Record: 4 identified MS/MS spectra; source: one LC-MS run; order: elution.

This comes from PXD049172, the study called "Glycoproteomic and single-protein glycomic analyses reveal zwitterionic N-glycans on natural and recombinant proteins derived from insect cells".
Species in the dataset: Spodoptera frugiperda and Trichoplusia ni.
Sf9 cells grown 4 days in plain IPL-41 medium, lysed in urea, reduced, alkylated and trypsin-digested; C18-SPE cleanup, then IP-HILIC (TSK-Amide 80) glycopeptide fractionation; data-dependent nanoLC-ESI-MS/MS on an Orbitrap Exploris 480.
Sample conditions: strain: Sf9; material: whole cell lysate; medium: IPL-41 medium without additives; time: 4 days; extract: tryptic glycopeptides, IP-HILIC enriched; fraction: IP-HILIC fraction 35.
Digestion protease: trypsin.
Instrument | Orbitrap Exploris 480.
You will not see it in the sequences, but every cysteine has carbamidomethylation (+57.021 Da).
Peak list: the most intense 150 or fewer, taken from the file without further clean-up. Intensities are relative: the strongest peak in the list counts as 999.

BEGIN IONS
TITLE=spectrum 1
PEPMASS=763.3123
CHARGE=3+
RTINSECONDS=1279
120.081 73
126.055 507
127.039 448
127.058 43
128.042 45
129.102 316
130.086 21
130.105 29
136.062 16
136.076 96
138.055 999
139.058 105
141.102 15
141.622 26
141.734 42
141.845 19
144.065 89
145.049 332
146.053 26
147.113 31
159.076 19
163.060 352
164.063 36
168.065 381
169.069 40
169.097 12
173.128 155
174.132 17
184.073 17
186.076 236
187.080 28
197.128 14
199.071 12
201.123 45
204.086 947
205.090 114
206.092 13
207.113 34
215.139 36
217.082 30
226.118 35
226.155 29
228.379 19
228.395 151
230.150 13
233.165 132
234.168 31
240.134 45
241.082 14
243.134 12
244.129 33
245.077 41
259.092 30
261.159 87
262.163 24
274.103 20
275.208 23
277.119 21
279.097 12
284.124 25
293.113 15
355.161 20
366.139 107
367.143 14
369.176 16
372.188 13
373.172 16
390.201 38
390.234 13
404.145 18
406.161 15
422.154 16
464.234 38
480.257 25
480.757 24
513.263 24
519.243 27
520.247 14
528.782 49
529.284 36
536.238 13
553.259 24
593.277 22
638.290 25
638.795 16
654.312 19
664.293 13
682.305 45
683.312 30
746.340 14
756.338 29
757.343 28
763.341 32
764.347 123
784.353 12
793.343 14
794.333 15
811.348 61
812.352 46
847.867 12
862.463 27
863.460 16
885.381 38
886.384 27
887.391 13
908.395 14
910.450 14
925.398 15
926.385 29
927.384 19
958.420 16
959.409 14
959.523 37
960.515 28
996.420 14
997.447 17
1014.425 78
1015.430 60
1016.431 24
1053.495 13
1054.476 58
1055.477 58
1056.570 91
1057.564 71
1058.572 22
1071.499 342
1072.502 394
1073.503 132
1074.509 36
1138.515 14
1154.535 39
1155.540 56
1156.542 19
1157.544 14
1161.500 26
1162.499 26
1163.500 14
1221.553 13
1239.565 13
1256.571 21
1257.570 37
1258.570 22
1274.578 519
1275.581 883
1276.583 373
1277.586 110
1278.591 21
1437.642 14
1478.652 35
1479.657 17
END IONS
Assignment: LFEEYEN[Glycan:HexNAc2Hex5]K
Confidence in the match: high, 90%
Monoisotopic mass: 2286.9149 Da
Identified fragments:
imm F: 120.08
y1-H2O: 129.10
y1-NH3: 130.09
y1-H2O iso1: 130.11
imm Y: 136.08
oxonium HexNAc fragment: 138.06
oxonium HexNAc fragment iso1: 139.06
oxonium HexNAc fragment: 144.07
y1: 147.11
oxonium HexNAc-2H2O: 168.07
oxonium HexNAc-2H2O iso1: 169.07
oxonium HexNAc-H2O: 186.08
oxonium HexNAc-H2O iso1: 187.08
oxonium HexNAc: 204.09
oxonium HexNAc iso1: 205.09
oxonium HexNAc iso2: 206.09
a2: 233.17
a2 iso1: 234.17
internal-EE-H2O: 241.08
y2-NH3: 244.13
internal-EE: 259.09
b2: 261.16
b2 iso1: 262.16
internal-FE: 277.12
internal-EY: 293.11
oxonium HexHexNAc: 366.14
oxonium HexHexNAc iso1: 367.14
b3-H2O: 372.19
y3-NH3: 373.17
b3: 390.20
internal-EEY-H2O: 404.15
internal-FEE: 406.16
internal-EEY: 422.15
b4: 519.24
b4 iso1: 520.25
y4: 553.26
a5: 654.31
b5-H2O: 664.29
b5: 682.31
b5 iso1: 683.31
b6-H2O: 793.34
b6: 811.35
b6 iso1: 812.35
b7: 925.40
y7: 958.42
Y0: 1071.50
Y0 iso1: 1072.50
Y0 iso2: 1073.50
Y0 iso3: 1074.51
Y1: 1274.58

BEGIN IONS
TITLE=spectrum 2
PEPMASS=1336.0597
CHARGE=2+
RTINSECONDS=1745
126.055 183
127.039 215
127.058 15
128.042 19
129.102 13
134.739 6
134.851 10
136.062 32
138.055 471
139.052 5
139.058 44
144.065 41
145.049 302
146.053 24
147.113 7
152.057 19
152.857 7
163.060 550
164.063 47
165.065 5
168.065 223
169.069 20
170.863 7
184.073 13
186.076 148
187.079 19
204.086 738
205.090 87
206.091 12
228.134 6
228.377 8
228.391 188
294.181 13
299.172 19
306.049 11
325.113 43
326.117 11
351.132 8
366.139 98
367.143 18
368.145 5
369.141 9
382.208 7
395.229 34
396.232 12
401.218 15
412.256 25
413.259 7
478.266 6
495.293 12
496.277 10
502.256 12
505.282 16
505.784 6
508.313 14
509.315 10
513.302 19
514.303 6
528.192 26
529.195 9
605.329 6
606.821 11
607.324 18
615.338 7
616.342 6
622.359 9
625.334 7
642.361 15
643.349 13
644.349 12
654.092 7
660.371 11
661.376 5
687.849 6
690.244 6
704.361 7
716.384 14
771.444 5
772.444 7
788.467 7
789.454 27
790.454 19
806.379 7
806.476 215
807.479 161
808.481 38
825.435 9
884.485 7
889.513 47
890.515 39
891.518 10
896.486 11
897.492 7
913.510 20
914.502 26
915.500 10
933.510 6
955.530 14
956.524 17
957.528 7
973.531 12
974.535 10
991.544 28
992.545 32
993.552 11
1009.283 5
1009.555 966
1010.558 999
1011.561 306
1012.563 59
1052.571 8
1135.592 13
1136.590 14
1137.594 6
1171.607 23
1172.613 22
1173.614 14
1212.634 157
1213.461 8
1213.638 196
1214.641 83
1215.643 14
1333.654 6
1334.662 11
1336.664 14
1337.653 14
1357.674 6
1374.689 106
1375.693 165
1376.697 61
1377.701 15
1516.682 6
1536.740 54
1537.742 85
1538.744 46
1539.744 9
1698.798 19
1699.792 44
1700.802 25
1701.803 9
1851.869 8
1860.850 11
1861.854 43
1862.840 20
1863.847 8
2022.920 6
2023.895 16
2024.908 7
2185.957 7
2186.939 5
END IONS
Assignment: LAN[Glycan:HexNAc2Hex9]LTFK
Confidence in the match: high, 90%
Monoisotopic mass: 2670.1040 Da
From protein: SFRICE_018658 (SFRICE_018658, A0A2H1WDY9)
Location: 1748-1754
Identified fragments:
y1-H2O: 129.10
oxonium HexNAc fragment: 138.06
oxonium HexNAc fragment iso1: 139.06
oxonium HexNAc fragment: 144.07
oxonium HexNAc-2H2O: 168.07
oxonium HexNAc-2H2O iso1: 169.07
oxonium HexNAc-H2O: 186.08
oxonium HexNAc-H2O iso1: 187.08
oxonium HexNAc: 204.09
oxonium HexNAc iso1: 205.09
oxonium HexNAc iso2: 206.09
internal-NL: 228.13
y2: 294.18
b3: 299.17
oxonium HexHexNAc: 366.14
oxonium HexHexNAc iso1: 367.14
oxonium HexHexNAc iso2: 368.15
y3: 395.23
y3 iso1: 396.23
b4: 412.26
b4 iso1: 413.26
b5-H2O: 495.29
b5-NH3: 496.28
Y1^2: 505.28
Y1^2 iso1: 505.78
y4: 508.31
y4 iso1: 509.32
b5: 513.30
b5 iso1: 514.30
oxonium Hex2HexNAc: 528.19
oxonium Hex2HexNAc iso1: 529.20
Y2^2: 606.82
b6-H2O: 642.36
b6-NH3: 643.35
b6: 660.37
b6 iso1: 661.38
Y0: 806.48
Y0 iso1: 807.48
Y0 iso2: 808.48
Y1: 1009.56
Y1 iso1: 1010.56
Y1 iso2: 1011.56
Y1 iso3: 1012.56
Y2: 1212.63
Y2 iso1: 1213.64
Y2 iso2: 1214.64
Y2 iso3: 1215.64
Y3: 1374.69
Y3 iso1: 1375.69
Y3 iso2: 1376.70
Y3 iso3: 1377.70
Y4: 1536.74
Y4 iso1: 1537.74
Y4 iso2: 1538.74
Y4 iso3: 1539.74
Y5: 1698.80

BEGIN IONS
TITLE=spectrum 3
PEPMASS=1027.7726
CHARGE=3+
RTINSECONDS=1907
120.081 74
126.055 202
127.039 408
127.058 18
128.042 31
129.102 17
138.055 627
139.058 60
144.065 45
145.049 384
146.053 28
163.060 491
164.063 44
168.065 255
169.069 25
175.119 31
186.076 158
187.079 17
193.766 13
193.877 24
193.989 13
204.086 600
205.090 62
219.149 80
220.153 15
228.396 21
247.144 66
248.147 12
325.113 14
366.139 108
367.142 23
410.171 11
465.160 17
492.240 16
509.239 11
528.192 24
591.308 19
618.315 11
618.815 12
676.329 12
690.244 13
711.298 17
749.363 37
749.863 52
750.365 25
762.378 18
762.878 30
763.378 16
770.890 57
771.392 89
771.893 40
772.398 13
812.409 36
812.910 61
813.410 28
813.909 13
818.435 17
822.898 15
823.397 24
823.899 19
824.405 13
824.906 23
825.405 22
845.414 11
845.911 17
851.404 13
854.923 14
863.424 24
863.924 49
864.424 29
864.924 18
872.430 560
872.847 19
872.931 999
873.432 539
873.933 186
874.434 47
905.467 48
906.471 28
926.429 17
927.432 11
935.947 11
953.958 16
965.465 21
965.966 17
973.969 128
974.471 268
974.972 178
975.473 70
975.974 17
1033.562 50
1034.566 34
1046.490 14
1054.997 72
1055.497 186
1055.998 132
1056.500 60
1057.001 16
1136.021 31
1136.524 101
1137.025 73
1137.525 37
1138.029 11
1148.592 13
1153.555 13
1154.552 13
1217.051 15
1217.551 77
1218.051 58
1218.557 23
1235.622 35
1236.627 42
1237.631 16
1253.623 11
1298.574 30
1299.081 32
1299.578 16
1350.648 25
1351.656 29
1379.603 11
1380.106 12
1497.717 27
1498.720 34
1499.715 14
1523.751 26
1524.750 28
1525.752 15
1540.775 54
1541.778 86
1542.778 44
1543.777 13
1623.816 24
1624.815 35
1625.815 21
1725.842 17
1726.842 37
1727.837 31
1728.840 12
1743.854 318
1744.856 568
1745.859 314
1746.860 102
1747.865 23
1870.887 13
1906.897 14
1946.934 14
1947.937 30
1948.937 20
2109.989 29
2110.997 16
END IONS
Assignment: VFFDSDKSNIVN[Glycan:HexNAc2Hex7]R
Confidence in the match: high, 90%
Monoisotopic mass: 3080.2967 Da
Identified fragments:
imm F: 120.08
oxonium HexNAc fragment: 138.06
oxonium HexNAc fragment iso1: 139.06
oxonium HexNAc fragment: 144.07
oxonium HexNAc-2H2O: 168.07
oxonium HexNAc-2H2O iso1: 169.07
y1: 175.12
oxonium HexNAc-H2O: 186.08
oxonium HexNAc-H2O iso1: 187.08
oxonium HexNAc: 204.09
oxonium HexNAc iso1: 205.09
a2: 219.15
a2 iso1: 220.15
b2: 247.14
b2 iso1: 248.15
oxonium HexHexNAc: 366.14
oxonium HexHexNAc iso1: 367.14
internal-FFD: 410.17
internal-FDSD: 465.16
b4: 509.24
oxonium Hex2HexNAc: 528.19
b6: 711.30
Y0^2: 770.89
Y0^2 iso1: 771.39
Y0^2 iso2: 771.89
Y0^2 iso3: 772.40
Y1^2: 872.43
Y1^2 iso1: 872.93
Y1^2 iso2: 873.43
Y1^2 iso3: 873.93
b8: 926.43
b8 iso1: 927.43
Y2^2: 973.97
Y2^2 iso1: 974.47
Y2^2 iso2: 974.97
Y2^2 iso3: 975.47
Y3^2: 1055.00
Y4^2: 1136.02
b10-NH3: 1136.52
b10-NH3 iso1: 1137.53
b10: 1153.56
b10 iso1: 1154.55
Y5^2: 1217.05
Y0: 1540.78
Y0 iso1: 1541.78
Y0 iso2: 1542.78
Y0 iso3: 1543.78
Y1: 1743.85
Y1 iso1: 1744.86
Y1 iso2: 1745.86
Y1 iso3: 1746.86
Y2: 1946.93
Y2 iso1: 1947.94
Y2 iso2: 1948.94

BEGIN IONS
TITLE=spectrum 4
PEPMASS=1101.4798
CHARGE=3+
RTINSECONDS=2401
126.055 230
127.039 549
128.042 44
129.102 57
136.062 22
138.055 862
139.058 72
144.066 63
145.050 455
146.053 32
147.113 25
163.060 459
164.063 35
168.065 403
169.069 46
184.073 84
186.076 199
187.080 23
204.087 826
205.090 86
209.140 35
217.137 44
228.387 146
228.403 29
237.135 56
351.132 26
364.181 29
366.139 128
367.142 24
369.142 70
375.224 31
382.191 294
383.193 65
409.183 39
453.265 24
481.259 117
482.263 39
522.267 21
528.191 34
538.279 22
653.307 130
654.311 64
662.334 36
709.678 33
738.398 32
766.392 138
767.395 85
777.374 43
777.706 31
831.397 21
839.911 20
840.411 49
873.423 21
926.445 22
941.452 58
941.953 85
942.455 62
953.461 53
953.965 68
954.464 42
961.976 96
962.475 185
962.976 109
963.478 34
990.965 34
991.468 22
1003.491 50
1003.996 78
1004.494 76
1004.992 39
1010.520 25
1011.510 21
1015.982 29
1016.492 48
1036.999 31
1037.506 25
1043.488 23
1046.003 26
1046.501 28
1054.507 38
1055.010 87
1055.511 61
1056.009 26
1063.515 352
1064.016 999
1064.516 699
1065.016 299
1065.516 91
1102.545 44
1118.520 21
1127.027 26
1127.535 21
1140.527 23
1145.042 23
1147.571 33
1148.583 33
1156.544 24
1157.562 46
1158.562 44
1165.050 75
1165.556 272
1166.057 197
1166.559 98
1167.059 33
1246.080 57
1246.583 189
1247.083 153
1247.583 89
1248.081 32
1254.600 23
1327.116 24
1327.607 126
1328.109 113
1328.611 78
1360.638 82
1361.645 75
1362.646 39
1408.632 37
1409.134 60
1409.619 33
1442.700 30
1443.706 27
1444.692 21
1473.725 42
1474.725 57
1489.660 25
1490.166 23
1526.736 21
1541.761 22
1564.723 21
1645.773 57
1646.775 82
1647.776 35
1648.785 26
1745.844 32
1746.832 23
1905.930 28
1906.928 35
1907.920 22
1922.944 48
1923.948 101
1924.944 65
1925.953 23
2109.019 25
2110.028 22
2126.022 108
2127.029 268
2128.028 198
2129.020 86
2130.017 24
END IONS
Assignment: MIHVGDLPFHN[Glycan:HexNAc2Hex6]GTEVEK via the M+1 peak
Confidence in the match: high, 90%
Monoisotopic mass: 3300.4113 Da
Identified fragments:
y1-H2O: 129.10
oxonium HexNAc fragment: 138.06
oxonium HexNAc fragment iso1: 139.06
oxonium HexNAc fragment: 144.07
y1: 147.11
oxonium HexNAc-2H2O: 168.07
oxonium HexNAc-2H2O iso1: 169.07
oxonium HexNAc-H2O: 186.08
oxonium HexNAc-H2O iso1: 187.08
oxonium HexNAc: 204.09
oxonium HexNAc iso1: 205.09
internal-HV-CO: 209.14
a2: 217.14
internal-HV: 237.14
b3-H2O: 364.18
oxonium HexHexNAc: 366.14
oxonium HexHexNAc iso1: 367.14
y3: 375.22
b3: 382.19
internal-GDLP: 383.19
internal-HVGD: 409.18
a4: 453.27
b4: 481.26
b4 iso1: 482.26
oxonium Hex2HexNAc: 528.19
b5: 538.28
b6: 653.31
b6 iso1: 654.31
y6: 662.33
a7: 738.40
b7: 766.39
b7 iso1: 767.40
y15-NH3^2: 831.40
y15^2: 839.91
y15^2 iso1: 840.41
Y0^2: 961.98
Y0^2 iso1: 962.48
Y0^2 iso2: 962.98
Y0^2 iso3: 963.48
b9: 1010.52
y9-NH3: 1043.49
Y1^2: 1063.52
Y1^2 iso1: 1064.02
Y1^2 iso2: 1064.52
Y1^2 iso3: 1065.02
y10-NH3: 1140.53
b10: 1147.57
b10 iso1: 1148.58
y10: 1157.56
y10 iso1: 1158.56
Y2^2: 1165.05
Y2^2 iso1: 1165.56
Y2^2 iso2: 1166.06
Y2^2 iso3: 1166.56
Y3^2: 1246.08
Y3^2 iso1: 1246.58
Y3^2 iso2: 1247.08
Y3^2 iso3: 1247.58
Y4^2: 1327.12
Y4^2 iso1: 1327.61
Y4^2 iso2: 1328.11
Y4^2 iso3: 1328.61
y13: 1442.70
y13 iso1: 1443.71
y14: 1541.76
Y0: 1922.94
Y0 iso1: 1923.95
Y0 iso2: 1924.94
Y0 iso3: 1925.95
Y1: 2126.02
Y1 iso1: 2127.03
Y1 iso2: 2128.03
Y1 iso3: 2129.02